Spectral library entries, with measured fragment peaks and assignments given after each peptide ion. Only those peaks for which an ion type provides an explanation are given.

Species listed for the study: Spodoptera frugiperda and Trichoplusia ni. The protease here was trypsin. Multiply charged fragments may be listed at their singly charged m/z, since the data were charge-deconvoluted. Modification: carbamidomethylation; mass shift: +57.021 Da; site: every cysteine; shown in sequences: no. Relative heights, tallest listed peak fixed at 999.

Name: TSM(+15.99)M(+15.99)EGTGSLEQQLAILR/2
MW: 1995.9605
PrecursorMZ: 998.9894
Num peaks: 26
173.129 231 internal SL-CO
175.119 721 y1
201.123 114 internal SL
257.124 111 internal QQ
277.087 118 internal M(+15.99)E
288.203 580 y2
295.078 192 internal M(+15.99)M(+15.99)
318.116 88 b3-H2O
336.122 177 b3
401.287 400 y3
424.119 102 internal M(+15.99)M(+15.99)E
472.328 451 y4
483.157 108 b4
585.409 296 y5
713.469 258 y6
841.531 400 y7
970.569 480 y8
1083.655 347 y9
1170.687 327 y10
1227.707 940 y11
1328.759 346 y12
1367.774 98 y13-H2O
1385.776 999 y13
1496.801 147 y14-H2O
1514.820 449 y14
1597.855 166 y15-CH4SO
Estimated confidence: 0.99

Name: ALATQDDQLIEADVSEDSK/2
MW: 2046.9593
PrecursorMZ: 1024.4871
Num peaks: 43
129.102 214 y1-H2O
145.097 97 internal AT-CO
147.113 151 y1
155.082 99 internal AT-H2O
157.134 573 a2
173.092 223 internal AT
185.129 947 b2
212.103 93 internal TQ-H2O
216.134 94 y2-H2O
230.114 289 internal TQ
234.145 569 y2
244.093 238 internal QD
256.166 398 b3
283.140 147 internal ATQ-H2O
286.140 500 internal ADV
301.151 101 internal ATQ
332.110 77 internal SED
339.203 162 b4-H2O
345.141 161 internal TQD
349.173 395 y3
357.175 78 internal DQL
357.214 154 b4
359.120 265 internal QDD
416.179 106 internal ATQD
472.204 181 internal DDQL
478.214 240 y4
547.235 103 y5-H2O
565.247 933 y5
664.315 553 y6
697.311 78 b7-H2O
779.341 470 y7
825.367 195 b8-H2O
843.382 98 b8
850.378 663 y8
938.455 100 b9-H2O
961.415 251 y9-H2O
979.422 999 y9
1092.506 795 y10
1205.590 412 y11
1316.625 167 y12-NH3
1333.651 104 y12
1448.676 133 y13
1563.708 223 y14
Estimated confidence: 0.99

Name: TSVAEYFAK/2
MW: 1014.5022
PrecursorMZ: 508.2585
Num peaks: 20
120.081 245 imm F
129.102 999 y1-H2O
130.086 163 y1-NH3
136.076 354 imm Y
147.113 340 y1
161.092 848 a2
171.076 252 b2-H2O
189.087 569 b2
201.123 346 y2-NH3
218.150 412 y2
270.146 305 b3-H2O
300.154 164 internal VAE
364.149 369 internal AEY
365.219 456 y3
511.216 110 internal AEYF
528.282 404 y4
657.323 218 y5
728.361 771 y6
827.429 283 y7
914.460 104 y8
Estimated confidence: 0.99

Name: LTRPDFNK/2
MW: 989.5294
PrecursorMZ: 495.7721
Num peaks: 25
112.087 54 imm R-NH3
120.081 213 imm F
129.102 999 y1-H2O
130.086 343 y1-NH3
147.113 336 y1
187.144 98 a2
197.128 89 b2-H2O
213.087 52 internal PD
215.139 57 b2
244.129 85 y2-NH3
343.245 29 a3
354.213 34 b3-NH3
371.240 203 b3
391.198 37 y3-NH3
408.224 69 y3
583.320 900 b5
620.302 51 y5
702.396 113 a6
730.387 206 b6
759.376 43 y6-NH3
816.434 107 a7
844.430 135 b7
860.425 47 y7-NH3
877.452 92 y7
990.537 210 parent
Estimated confidence: 0.99